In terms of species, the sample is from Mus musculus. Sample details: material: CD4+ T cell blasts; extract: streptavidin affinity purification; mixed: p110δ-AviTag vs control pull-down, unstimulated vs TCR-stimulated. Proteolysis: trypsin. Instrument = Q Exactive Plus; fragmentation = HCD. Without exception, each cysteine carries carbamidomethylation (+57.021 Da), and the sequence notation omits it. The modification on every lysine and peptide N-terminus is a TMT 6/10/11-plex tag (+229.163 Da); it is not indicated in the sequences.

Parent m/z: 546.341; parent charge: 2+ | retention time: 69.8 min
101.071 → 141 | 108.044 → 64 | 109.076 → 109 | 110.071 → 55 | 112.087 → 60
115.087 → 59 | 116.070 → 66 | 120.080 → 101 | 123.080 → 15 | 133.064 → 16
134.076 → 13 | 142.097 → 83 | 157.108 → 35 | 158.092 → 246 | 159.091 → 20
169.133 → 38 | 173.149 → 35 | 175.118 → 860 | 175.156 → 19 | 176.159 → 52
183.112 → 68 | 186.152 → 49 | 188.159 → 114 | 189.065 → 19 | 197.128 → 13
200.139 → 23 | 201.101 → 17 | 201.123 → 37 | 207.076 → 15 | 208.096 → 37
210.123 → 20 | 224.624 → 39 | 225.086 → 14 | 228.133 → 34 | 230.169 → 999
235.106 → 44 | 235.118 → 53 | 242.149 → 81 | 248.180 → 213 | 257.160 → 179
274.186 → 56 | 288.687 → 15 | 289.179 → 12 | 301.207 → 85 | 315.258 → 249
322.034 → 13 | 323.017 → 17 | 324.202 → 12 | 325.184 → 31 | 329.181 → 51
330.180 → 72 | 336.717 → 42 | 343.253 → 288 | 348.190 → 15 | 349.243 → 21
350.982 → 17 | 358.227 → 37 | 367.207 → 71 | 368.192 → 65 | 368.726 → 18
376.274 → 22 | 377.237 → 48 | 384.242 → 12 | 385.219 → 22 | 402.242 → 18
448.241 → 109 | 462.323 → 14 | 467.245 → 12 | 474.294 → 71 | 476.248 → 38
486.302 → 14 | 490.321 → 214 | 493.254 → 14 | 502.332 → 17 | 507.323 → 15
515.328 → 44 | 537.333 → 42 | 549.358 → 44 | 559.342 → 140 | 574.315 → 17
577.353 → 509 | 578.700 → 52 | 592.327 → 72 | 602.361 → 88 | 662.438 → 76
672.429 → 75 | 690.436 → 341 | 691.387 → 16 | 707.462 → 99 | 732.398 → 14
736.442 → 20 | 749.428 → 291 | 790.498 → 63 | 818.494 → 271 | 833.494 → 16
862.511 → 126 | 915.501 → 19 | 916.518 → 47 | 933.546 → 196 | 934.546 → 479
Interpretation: IFSLQVR (confidence 0.98)
Modified residues: only the fixed ones
Theoretical neutral mass: 1090.6702 Da
Identified fragments: 175.118 is y1 | 274.186 is y2 | 402.242 is y3 | 515.328 is y4 | 602.361 is y5 | 749.428 is y6 | 343.253 is b1 | 490.321 is b2 | 577.353 is b3 | 690.436 is b4 | 818.494 is b5 | 157.108 is y1-H2O | 158.092 is y1-NH3 | 257.160 is y2-NH3 | 385.219 is y3-NH3 | 732.398 is y6-NH3 | 559.342 is b3-H2O | 672.429 is b4-H2O | 315.258 is a1 | 462.323 is a2 | 549.358 is a3 | 662.438 is a4 | 790.498 is a5 | 537.333 is p-H2O++ | 183.112 is internal SL-H2O | 200.139 is internal QV-CO | 201.123 is internal SL | 228.133 is internal QV | 235.106 is internal FS | 242.149 is internal LQ | 329.181 is internal SLQ | 330.180 is internal FSL-H2O | 348.190 is internal FSL | 476.248 is internal FSLQ | 101.071 is imm Q | 112.087 is imm R-NH3 | 120.080 is imm F | 230.169 is cleaved tag